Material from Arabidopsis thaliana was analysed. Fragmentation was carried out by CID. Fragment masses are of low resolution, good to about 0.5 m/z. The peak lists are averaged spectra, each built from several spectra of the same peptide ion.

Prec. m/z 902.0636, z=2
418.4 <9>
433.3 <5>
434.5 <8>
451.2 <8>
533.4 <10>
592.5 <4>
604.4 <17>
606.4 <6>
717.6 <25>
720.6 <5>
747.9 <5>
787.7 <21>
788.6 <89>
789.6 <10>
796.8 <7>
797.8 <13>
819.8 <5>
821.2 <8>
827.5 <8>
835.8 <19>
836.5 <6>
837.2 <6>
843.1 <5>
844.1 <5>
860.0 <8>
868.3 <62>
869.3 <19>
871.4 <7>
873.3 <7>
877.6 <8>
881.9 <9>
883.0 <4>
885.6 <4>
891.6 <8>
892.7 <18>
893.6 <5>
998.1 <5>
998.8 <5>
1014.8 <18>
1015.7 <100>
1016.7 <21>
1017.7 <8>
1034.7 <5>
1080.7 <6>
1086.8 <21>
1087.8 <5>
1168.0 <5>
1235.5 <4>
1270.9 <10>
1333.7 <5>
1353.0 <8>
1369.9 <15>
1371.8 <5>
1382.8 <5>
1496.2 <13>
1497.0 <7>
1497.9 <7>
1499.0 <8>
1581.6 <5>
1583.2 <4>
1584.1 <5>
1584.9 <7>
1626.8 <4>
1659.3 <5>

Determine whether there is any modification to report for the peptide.
Yes - an iTRAQ 8-plex tag on the N-terminus and an iTRAQ 8-plex tag on K12.

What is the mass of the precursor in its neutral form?
The m/z less the proton mass (1.00728), all multiplied by 2, is 1802.113 Da.

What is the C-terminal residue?
Lysine, symbol K.

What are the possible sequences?
* [iTRAQ8plex]-EVALAPPGTIVK[iTRAQ8plex] - 99%

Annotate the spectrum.
1015.7 -> y7, 1086.8 -> y8, 1270.9 -> y10, 1369.9 -> y11, 434.5 -> b1, 533.4 -> b2, 604.4 -> b3, 717.6 -> b4, 788.6 -> b5, 885.6 -> b6, 433.3 -> y1-H2O, 998.8 -> y7-NH3, 451.2 -> y1 or y6-H2O 2+, 789.6 -> b5 isotope, 1016.7 -> y7 isotope, 1087.8 -> y8 isotope

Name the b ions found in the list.
b1, b2, b3, b4, b5 and b6.